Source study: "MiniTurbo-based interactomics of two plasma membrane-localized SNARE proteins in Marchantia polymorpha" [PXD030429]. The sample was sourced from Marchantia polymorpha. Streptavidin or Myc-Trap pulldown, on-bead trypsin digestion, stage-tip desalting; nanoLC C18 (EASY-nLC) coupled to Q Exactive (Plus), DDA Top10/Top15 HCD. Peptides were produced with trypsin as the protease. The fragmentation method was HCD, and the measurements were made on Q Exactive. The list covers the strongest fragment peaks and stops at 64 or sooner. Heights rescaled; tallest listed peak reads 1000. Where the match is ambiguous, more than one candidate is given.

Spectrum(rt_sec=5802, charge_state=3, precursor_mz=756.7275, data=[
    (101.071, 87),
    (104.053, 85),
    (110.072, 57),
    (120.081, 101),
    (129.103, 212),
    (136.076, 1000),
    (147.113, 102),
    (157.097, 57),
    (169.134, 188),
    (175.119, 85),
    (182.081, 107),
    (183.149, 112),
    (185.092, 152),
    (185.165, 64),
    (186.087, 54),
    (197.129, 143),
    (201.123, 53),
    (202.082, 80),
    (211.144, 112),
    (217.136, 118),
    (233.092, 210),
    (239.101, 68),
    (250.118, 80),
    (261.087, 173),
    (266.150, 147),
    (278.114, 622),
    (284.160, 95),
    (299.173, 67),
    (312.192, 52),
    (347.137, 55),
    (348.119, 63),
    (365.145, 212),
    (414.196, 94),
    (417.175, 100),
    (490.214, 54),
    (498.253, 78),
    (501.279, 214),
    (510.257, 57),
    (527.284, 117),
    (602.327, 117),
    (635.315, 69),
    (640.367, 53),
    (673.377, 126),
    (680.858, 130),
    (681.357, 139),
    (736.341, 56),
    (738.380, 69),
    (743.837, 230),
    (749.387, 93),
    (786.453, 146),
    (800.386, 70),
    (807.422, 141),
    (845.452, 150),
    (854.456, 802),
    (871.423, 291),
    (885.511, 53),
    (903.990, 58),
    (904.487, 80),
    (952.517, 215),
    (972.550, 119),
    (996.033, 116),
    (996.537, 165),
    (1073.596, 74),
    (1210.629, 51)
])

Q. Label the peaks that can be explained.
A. 101.07: immonium Q | 110.07: immonium H | 136.08: immonium Y | 157.10: int SP-CO | 169.13: int PV-CO | 175.12: y1 | 183.15: int PI-CO | 185.09: int SP | 197.13: int PV | 202.08: int NS | 211.14: int PI | 250.12: a2 | 261.09: b2-NH3 | 266.15: int SPV-H2O | 278.11: b2 | 284.16: int SPV | 312.19: int PIT | 347.14: b3-H2O | 348.12: b3-NH3 | 365.15: b3 | 498.25: int PITAD | 501.28: y4 | 602.33: y5 | 635.32: int PITADH | 749.39: y14 2+ | 786.45: y7 | 845.45: y16-H2O 2+ | 854.46: y16 2+ | 885.51: y8 | 903.99: y17 2+ | 904.49: y17 2+ isotope | 952.52: y18 2+ | 972.55: y9 | 996.03: y19 2+ | 996.54: y19 2+ isotope | 1073.60: y10

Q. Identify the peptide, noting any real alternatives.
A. YNSPVPITADHTSVLATPQTR
ID confidence: high

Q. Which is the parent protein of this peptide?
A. mitochondrial processing peptidase (AXG93_3873s1270, A0A176VI01), residues 39 to 59.

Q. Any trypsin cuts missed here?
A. None were missed.

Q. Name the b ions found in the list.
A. b2 and b3.

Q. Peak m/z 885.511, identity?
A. Ion: y8. m/z: 885.511. Corresponds to the last 8 residues (VLATPQTR), charge 1+.